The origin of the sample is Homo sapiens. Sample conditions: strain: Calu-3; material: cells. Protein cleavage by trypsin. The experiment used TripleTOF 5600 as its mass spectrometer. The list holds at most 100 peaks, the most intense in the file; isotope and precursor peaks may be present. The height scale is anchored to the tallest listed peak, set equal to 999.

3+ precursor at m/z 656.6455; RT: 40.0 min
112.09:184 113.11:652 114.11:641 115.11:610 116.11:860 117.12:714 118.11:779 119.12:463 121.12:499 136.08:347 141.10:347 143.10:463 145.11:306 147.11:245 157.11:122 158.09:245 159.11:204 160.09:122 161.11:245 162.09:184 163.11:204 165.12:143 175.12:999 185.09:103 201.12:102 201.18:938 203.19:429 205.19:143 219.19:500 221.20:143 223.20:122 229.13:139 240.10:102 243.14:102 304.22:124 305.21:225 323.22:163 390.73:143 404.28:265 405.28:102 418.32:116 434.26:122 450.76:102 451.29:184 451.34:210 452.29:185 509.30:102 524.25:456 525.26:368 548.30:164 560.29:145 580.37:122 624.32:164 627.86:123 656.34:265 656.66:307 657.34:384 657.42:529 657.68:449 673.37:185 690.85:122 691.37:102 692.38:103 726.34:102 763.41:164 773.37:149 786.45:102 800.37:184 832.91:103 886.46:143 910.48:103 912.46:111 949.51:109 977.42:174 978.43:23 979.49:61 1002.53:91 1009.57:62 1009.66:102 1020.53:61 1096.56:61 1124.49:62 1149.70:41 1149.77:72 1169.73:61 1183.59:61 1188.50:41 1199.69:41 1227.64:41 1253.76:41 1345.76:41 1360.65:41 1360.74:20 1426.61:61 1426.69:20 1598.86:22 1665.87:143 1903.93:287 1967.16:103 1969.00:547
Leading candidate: (itraq8)-FGDRFPAM(ox)SDAYDR (prob. 90%)
Mods: an iTRAQ 8-plex tag on the N-terminus and oxidation on M8 | Chemical formula: C79[13C]7H126N23[15N]O27S | Calculated mass: 1966.9150 Da | Matched intensity: 33% | Cleavages seen: 5 of 13 | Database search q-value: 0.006 | Organism: Homo sapiens
Labelled peaks: 175.12 -> y1 | 524.25 -> y4 | 1188.50 -> y10 | 509.30 -> b2 | 548.30 -> b7++ | 763.41 -> b4-NH3 | 910.48 -> b5-NH3 | 1426.69 -> b10-H2O | 112.09 -> R-NH3 immonium | 136.08 -> Y immonium | 113.11 -> tag reporter | 114.11 -> tag reporter | 115.11 -> tag reporter | 116.11 -> tag reporter | 117.12 -> tag reporter | 118.11 -> tag reporter | 119.12 -> tag reporter